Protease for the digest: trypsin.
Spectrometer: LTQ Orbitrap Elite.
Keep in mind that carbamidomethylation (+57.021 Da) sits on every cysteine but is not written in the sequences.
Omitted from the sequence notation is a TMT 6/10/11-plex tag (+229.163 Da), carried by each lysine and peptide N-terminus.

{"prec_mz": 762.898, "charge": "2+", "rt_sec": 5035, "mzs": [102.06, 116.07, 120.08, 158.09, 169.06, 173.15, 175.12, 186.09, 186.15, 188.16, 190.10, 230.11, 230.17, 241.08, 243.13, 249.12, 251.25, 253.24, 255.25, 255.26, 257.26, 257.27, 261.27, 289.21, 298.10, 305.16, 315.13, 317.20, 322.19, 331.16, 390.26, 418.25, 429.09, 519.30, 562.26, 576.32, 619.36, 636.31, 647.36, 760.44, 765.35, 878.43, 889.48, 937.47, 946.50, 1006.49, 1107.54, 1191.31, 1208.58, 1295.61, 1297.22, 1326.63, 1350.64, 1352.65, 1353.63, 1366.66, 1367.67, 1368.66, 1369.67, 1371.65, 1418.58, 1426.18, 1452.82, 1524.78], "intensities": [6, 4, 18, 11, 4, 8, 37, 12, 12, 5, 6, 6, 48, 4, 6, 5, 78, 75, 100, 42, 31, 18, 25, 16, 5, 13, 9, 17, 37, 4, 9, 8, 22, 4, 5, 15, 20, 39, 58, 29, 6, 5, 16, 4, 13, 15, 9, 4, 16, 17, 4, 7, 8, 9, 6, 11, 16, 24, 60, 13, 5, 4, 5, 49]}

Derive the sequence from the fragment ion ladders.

At charge 2+, a precursor m/z of 762.898 gives a neutral mass of 1523.781 Da.

y-ion series, C-terminus onward, starting at 19.018 (water plus a proton):
y1 175.12: +156.10 = R
y2 322.19: +147.07 = F
y? 636.31: +314.12 = maybe Q + W; order not shown
y? 765.35: +129.04 = E
y? 878.43: +113.08 = L/I
y? 1006.49: +128.06 = maybe Q, or A + G; order not shown
y? 1107.54: +101.05 = T
y? 1208.58: +101.04 = T
Difference between MH+ and the last y ion: 316.21 = S with the terminal +229.16

b series, read from the N-terminus, beginning at a proton (1.007):
b1 317.20: +316.19 = S with the terminal +229.16
b2 418.25: +101.05 = T
b3 519.30: +101.05 = T
b4 576.32: +57.02 = G
b5 647.36: +71.04 = A
b6 760.44: +113.08 = L/I
b7 889.48: +129.04 = E
b8 946.50: +57.02 = G

b 946.50 plus y 322.19 differs from the neutral mass plus two protons by 257.11 = maybe A + W, or E + Q; order not shown

What the steps support is STTGALEG[257.11]FR; they leave the rest open. Leu and Ile weigh the same, so both are written L.

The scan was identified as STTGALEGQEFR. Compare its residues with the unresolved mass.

257.11 = QE (calculated 257.101)
Peptide mass: 1523.778 Da (calculated).

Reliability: firm
Fragment annotation:
| m/z | ion |
|---|---|
| 102.06 | Imm-E |
| 120.08 | Imm-F |
| 158.09 | y1-NH3+ |
| 175.12 | y1+ |
| 230.11 | int(TGA) |
| 230.17 | whole tag |
| 289.21 | a1+ |
| 305.16 | y2-NH3+ |
| 315.13 | int(EGQ) |
| 317.20 | b1+ |
| 322.19 | y2+ |
| 331.16 | int(TTGA) |
| 390.26 | a2+ |
| 418.25 | b2+ |
| 519.30 | b3+ |
| 562.26 | y4-NH3+ |
| 576.32 | b4+ |
| 619.36 | a5+ |
| 636.31 | y5+ |
| 647.36 | b5+ |
| 760.44 | b6+ |
| 765.35 | y6+ |
| 878.43 | y7+ |
| 889.48 | b7+ |
| 946.50 | b8+ |
| 1006.49 | y9+ |
| 1107.54 | y10+ |
| 1208.58 | y11+ |
| 1524.78 | precursor+ |